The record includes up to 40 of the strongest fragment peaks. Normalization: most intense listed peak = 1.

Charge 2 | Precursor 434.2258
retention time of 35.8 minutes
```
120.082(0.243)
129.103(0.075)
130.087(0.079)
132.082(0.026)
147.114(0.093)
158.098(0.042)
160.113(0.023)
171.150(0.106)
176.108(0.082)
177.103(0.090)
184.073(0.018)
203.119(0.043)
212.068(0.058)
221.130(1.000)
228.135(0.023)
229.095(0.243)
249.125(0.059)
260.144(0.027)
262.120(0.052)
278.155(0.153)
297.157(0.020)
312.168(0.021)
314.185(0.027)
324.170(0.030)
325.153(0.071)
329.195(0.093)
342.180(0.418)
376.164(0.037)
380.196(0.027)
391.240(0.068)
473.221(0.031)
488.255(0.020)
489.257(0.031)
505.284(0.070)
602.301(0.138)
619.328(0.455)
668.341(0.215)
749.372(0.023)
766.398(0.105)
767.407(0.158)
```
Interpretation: TFNNLMK
Probability: 99%
Modifications: none | Calculated mass: 866.4320 Da | Precursor mass error: +5.8 ppm | Explained intensity: 74% | Backbone bonds with an ion: 6 of 6 | Source protein: Acetyl-coenzyme A thioesterase (ACOT12, Q8WYK0) | Location: 153-159
Identified fragments:
```
120.082(0.243) (imm F)
129.103(0.075) (y1-H2O)
130.087(0.079) (y1-NH3)
132.082(0.026) (?)
147.114(0.093) (y1)
158.098(0.042) (?)
160.113(0.023) (?)
171.150(0.106) (?)
176.108(0.082) (?)
177.103(0.090) (?)
184.073(0.018) (?)
203.119(0.043) (?)
212.068(0.058) (?)
221.130(1.000) (a2)
228.135(0.023) (int. NL)
229.095(0.243) (int. NN)
249.125(0.059) (b2)
260.144(0.027) (y2-H2O)
262.120(0.052) (int. FN)
278.155(0.153) (y2)
297.157(0.020) (?)
312.168(0.021) (?)
314.185(0.027) (?)
324.170(0.030) (?)
325.153(0.071) (?)
329.195(0.093) (?)
342.180(0.418) (int. NNL)
376.164(0.037) (int. FNN)
380.196(0.027) (?)
391.240(0.068) (y3)
473.221(0.031) (int. NNLM)
488.255(0.020) (y4-NH3)
489.257(0.031) (?)
505.284(0.070) (y4)
602.301(0.138) (y5-NH3)
619.328(0.455) (y5)
668.341(0.215) (?)
749.372(0.023) (y6-NH3)
766.398(0.105) (y6)
767.407(0.158) (?)
```

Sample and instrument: Organism(s): Homo sapiens. Fragmentation method: HCD.